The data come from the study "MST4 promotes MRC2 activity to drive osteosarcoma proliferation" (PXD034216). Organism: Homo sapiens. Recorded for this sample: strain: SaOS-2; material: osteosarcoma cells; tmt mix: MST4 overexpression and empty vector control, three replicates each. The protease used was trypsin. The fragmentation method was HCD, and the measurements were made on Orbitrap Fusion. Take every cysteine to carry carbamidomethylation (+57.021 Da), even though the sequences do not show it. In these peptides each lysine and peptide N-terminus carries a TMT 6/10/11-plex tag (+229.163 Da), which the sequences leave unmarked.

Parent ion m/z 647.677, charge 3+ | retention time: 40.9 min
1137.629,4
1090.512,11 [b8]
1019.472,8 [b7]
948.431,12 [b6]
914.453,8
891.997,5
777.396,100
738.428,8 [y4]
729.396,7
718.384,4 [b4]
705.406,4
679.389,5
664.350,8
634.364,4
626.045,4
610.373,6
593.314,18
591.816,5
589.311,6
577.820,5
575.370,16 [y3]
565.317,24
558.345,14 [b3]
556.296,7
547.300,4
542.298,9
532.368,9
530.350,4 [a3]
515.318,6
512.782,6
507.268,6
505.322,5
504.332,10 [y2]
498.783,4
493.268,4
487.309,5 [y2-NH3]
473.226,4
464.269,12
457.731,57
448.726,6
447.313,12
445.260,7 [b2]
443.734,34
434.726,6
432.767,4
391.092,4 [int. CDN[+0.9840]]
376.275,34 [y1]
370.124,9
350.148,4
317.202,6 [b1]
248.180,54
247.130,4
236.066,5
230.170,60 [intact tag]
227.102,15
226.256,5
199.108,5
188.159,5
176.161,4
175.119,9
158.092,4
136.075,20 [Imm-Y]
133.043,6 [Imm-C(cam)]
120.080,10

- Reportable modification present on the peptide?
  Yes. Modification(s): deamidation on N6.

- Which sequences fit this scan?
  SQICDN[+0.9840]AALYAQK
Match probability: 98%